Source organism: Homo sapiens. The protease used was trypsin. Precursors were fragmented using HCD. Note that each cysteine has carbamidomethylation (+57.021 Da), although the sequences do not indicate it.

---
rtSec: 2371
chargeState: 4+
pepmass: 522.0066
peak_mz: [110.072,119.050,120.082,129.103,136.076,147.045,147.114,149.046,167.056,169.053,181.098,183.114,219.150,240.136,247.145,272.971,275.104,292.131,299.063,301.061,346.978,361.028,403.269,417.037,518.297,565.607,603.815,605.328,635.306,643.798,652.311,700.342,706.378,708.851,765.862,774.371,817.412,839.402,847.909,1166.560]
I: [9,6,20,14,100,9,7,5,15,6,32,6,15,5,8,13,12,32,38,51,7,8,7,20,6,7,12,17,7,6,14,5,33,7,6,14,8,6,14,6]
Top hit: YQVFMLHSNMQTSDQKK
Est. probability: 0.99
Calculated monoisotopic mass: 2083.9819 Da | Precursor mass error: +7.4 ppm | Matched intensity: 61% | Bonds covered: 11 of 16 | From protein: 3'-5' RNA helicase YTHDC2 (YTHDC2, Q9H6S0) | Position in protein: 656-672 | Protein's organism: Homo sapiens | Residues the ladder does not order: Y1-Q2, S8-Q11, Q15-K16
Annotated peaks: {"136.076": "Y immonium", "706.378": "y6", "292.131": "b2", "120.082": "F immonium", "605.328": "y5", "219.150": "internal-VF-CO", "129.103": "y1-H2O", "774.371": "y13²⁺", "652.311": "y11²⁺", "847.909": "y14²⁺", "275.104": "b2-NH3", "110.072": "H immonium", "817.412": "y7-NH3", "247.145": "internal-VF", "708.851": "y12²⁺", "147.114": "y1", "403.269": "y3", "565.607": "y14³⁺", "518.297": "y4", "765.862": "y13-NH3²⁺", "643.798": "y11-NH3²⁺", "839.402": "y14-NH3²⁺", "1166.560": "y10", "700.342": "y12-NH3²⁺"}